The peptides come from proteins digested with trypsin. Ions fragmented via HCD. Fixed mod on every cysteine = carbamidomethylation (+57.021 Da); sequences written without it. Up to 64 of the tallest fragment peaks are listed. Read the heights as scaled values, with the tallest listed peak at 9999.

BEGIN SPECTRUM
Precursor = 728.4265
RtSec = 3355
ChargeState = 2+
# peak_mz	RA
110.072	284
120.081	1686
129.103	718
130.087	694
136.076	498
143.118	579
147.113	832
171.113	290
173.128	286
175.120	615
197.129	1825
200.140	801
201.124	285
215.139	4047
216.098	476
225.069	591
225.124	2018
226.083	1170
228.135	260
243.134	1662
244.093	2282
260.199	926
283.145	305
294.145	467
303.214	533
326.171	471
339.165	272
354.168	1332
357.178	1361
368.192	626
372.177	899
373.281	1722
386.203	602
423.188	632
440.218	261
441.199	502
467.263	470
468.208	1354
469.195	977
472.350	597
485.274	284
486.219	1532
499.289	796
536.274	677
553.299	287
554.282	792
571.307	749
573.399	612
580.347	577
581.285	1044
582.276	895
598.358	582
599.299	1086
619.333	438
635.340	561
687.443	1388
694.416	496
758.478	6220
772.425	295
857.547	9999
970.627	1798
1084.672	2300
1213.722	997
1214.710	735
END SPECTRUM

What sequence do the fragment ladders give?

The precursor's neutral mass is 1454.838 Da, given m/z 728.4265 and charge 2+.

The y series is read from the C-terminus and starts from water plus a proton (19.018):
y1 147.113: +128.095 = K
y2 260.199: +113.086 = L/I
y3 373.281: +113.082 = L/I
y4 472.350: +99.069 = V
y5 573.399: +101.049 = T
y6 687.443: +114.044 = N
y7 758.478: +71.035 = A
y8 857.547: +99.069 = V
y9 970.627: +113.080 = L/I
y10 1084.672: +114.045 = N
y11 1213.722: +129.050 = E
MH+ exceeds the last y ion by 242.12, corresponding to a gap consistent with E + L/I, or K + N

b ladder (N-terminus first), start = proton (1.007):
b2 243.134: +242.127 = a gap consistent with E + L/I, or K + N
b3 372.177: +129.043 = E
b4 486.219: +114.042 = N
b5 599.299: +113.080 = L/I

These steps get as far as [gap 242.127]ENLVANTVLLK, leaving the gaps open. L = Leu or Ile.

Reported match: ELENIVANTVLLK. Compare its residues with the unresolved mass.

EL accounts for the 242.127 gap (calc. 242.127).
The whole peptide comes to 1454.834 Da, against 1454.838 measured.

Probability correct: 98%
Fragment annotation:
857.547  y8
758.478  y7
215.139  a2
1084.672  y10
244.093  internal-EN
225.124  b2-H2O
970.627  y9
373.281  y3
243.134  b2
486.219  b4
687.443  y6
357.178  internal-LEN
468.208  b4-H2O
354.168  b3-H2O
226.083  internal-EN-H2O
599.299  b5
1213.722  y11
469.195  b4-NH3
260.199  y2
372.177  b3
582.276  b5-NH3
147.113  y1
200.140  internal-NI-CO
571.307  a5
129.103  y1-H2O
130.087  y1-NH3
573.399  y5
386.203  internal-VANT
472.350  y4
598.358  y11-H2O++
143.118  internal-VA-CO
216.098  internal-NT
171.113  internal-VA
173.128  internal-TV-CO
201.124  internal-TV
339.165  internal-LEN-H2O
228.135  internal-NI